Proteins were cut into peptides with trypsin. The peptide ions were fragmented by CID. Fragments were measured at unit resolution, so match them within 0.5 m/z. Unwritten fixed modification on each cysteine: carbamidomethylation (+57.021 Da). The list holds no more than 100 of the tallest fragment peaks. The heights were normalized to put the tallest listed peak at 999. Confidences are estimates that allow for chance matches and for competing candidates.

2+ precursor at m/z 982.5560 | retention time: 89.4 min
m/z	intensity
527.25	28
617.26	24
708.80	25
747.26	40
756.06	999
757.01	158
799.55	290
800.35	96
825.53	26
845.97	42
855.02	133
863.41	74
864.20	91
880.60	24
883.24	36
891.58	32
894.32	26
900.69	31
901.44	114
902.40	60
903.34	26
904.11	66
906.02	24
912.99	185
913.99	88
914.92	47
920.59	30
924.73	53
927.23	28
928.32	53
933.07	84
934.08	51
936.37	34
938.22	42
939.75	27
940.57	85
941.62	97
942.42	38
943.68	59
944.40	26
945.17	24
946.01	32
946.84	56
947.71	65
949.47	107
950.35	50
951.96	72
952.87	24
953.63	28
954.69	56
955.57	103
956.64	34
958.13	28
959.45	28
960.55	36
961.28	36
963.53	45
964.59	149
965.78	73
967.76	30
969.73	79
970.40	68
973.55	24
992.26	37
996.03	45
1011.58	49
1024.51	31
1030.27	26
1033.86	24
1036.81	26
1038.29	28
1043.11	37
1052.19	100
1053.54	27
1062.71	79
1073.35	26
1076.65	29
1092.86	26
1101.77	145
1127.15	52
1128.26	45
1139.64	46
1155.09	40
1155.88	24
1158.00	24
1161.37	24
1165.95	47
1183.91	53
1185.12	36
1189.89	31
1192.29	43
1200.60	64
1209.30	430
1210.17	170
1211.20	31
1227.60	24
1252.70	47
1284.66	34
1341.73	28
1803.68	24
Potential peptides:
1. ELGGLELIQAPLLDVEVR: 0.90
Modified residues: none; Elemental formula: C88H150N22O28; Calculated monoisotopic mass: 1963.0990 Da; Precursor error: -0.8 ppm; Cleavages seen: 5 of 17
Assignments: 940.57 -> y8, 1011.58 -> y9, 1252.70 -> y11, 1139.64 -> y10, 1024.51 -> b10, 953.63 -> b9, 617.26 -> y5